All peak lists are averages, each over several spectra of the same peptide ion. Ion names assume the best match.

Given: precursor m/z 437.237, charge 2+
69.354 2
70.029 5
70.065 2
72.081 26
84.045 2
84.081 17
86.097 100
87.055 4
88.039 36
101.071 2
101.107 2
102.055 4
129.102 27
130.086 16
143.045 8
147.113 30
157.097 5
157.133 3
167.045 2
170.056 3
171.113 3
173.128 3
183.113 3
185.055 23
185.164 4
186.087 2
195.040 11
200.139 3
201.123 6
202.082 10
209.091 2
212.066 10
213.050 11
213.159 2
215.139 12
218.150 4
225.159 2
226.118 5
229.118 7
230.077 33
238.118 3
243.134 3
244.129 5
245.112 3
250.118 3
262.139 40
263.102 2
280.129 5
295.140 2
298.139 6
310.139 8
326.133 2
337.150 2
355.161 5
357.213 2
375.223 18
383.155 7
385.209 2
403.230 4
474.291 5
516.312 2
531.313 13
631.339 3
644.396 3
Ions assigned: 147.113 -> y1 | 262.139 -> y2 | 375.223 -> y3 | 474.291 -> y4 | 531.313 -> y5 | 644.396 -> y6 | 230.077 -> b2 | 129.102 -> y1-H2O | 130.086 -> y1-NH3 | 244.129 -> y2-H2O | 245.112 -> y2-NH3 | 357.213 -> y3-H2O | 212.066 -> b2-H2O | 213.050 -> b2-NH3 | 326.133 -> b3-NH3 | 383.155 -> b4-NH3 | 88.039 -> a1 | 202.082 -> a2 | 157.097 -> int. GV | 171.113 -> int. LG | 185.164 -> int. VI-CO | 201.123 -> int. ID-CO | 213.159 -> int. VI | 229.118 -> int. ID | 385.209 -> int. GVID | 72.081 -> V immonium | 84.081 -> K-NH3 immonium | 86.097 -> L/I immonium | 87.055 -> N immonium | 101.107 -> K immonium
Matches:
* DNLGVIDK	0.99
Formula: C37H64N10O14
Monoisotopic mass: 872.4603 Da
Explained intensity: 75%
Bonds covered: 6 of 7

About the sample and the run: Origin (species): Escherichia coli. Fragmentation by HCD.